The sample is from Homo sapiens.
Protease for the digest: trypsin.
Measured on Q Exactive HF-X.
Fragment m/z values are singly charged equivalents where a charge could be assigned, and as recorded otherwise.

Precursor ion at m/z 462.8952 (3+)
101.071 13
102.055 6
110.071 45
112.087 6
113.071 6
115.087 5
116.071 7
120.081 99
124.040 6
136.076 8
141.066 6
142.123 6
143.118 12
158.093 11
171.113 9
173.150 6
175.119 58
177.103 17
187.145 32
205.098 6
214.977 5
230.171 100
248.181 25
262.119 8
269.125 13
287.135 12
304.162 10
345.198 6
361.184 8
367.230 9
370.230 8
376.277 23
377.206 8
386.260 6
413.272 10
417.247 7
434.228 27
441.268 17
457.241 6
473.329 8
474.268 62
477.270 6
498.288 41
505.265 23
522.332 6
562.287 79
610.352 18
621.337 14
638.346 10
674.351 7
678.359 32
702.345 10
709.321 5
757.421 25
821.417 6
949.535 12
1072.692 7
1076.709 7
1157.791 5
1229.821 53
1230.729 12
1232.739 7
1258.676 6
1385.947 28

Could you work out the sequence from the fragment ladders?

The uncharged mass of the precursor at m/z 462.8952 (3+) is 1385.664 Da.

y series, C-terminal end first, starting from the mass of water plus a proton (19.018):
y1 175.119: +156.101 = R
y2 304.162: +129.043 = E
y3 417.247: +113.085 = L/I
y4 474.268: +57.021 = G
y5 621.337: +147.069 = F
y6 678.359: +57.022 = G
Gap between the last y ion and the whole peptide (MH+): 708.31 = a stretch of undetermined residues

b ladder as read from the N-terminus, with a proton (1.007) as the base:
b1 377.206: +376.199 = M(+15.99) with the terminal +229.16
b2 434.228: +57.022 = G
b3 505.265: +71.037 = A
b4 562.287: +57.022 = G
b5 709.321: +147.034 = M(+15.99)

Peptide matched to the spectrum: (tmt)-M(ox)GAGM(ox)GFGLER, computed mass 1385.663 Da. These steps cannot tell L from I.

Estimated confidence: secure
Marked peaks: 175.119 (y1) | 304.162 (y2) | 417.247 (y3) | 474.268 (y4) | 621.337 (y5) | 678.359 (y6) | 377.206 (b1) | 434.228 (b2) | 505.265 (b3) | 562.287 (b4) | 709.321 (b5) | 158.093 (y1-NH3) | 287.135 (y2-NH3) | 457.241 (y4-NH3) | 370.230 (b2-CH4SO) | 441.268 (b3-CH4SO) | 498.288 (b4-CH4SO) | 702.345 (b6-CH4SO) | 477.270 (a3) | 262.119 (int GFG) | 102.055 (imm E) | 112.087 (imm R-NH3) | 120.081 (imm F) | 230.171 (whole tag)